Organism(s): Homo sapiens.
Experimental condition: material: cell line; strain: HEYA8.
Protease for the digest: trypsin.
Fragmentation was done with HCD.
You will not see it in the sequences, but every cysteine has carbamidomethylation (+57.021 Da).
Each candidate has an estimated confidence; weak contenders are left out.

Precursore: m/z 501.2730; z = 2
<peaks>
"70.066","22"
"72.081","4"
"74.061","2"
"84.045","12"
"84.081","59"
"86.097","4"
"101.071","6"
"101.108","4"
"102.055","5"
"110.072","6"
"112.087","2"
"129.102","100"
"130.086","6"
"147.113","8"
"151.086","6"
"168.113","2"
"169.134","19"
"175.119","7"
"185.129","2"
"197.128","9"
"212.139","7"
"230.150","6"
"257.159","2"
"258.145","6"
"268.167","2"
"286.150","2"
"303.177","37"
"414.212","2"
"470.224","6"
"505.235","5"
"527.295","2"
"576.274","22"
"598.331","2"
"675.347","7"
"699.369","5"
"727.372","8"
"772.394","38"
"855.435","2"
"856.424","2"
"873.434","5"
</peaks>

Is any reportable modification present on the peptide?
None to report.

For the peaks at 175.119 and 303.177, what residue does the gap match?
Gap: 128.058 | Match: glutamine (Q) | Residue mass: 128.059

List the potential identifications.
  KTPVASDQR | 0.99

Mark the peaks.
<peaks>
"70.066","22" P immonium
"72.081","4" V immonium
"74.061","2" T immonium
"84.045","12" Q-NH3 immonium
"84.081","59" K-NH3 immonium
"86.097","4" ?
"101.071","6" Q immonium
"101.108","4" a1
"102.055","5" ?
"110.072","6" ?
"112.087","2" R-NH3 immonium
"129.102","100" ?
"130.086","6" ?
"147.113","8" ?
"151.086","6" ?
"168.113","2" ?
"169.134","19" ?
"175.119","7" y1
"185.129","2" ?
"197.128","9" ?
"212.139","7" b2-H2O
"230.150","6" b2
"257.159","2" ?
"258.145","6" internal-VAS
"268.167","2" internal-PVA
"286.150","2" y2-NH3
"303.177","37" y2
"414.212","2" b8²⁺
"470.224","6" internal-PVASD
"505.235","5" y4
"527.295","2" ?
"576.274","22" y5
"598.331","2" ?
"675.347","7" y6
"699.369","5" b7
"727.372","8" ?
"772.394","38" y7
"855.435","2" y8-H2O
"856.424","2" y8-NH3
"873.434","5" y8
</peaks>

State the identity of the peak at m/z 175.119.
The peak at m/z 175.119 is y1: the last residue (R), charge 1+.

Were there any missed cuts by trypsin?
1, after K1.

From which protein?
Proliferation marker protein Ki-67 (MKI67, P46013), residues 587 to 595.

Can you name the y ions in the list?
y1, y2, y4, y5, y6, y7 and y8.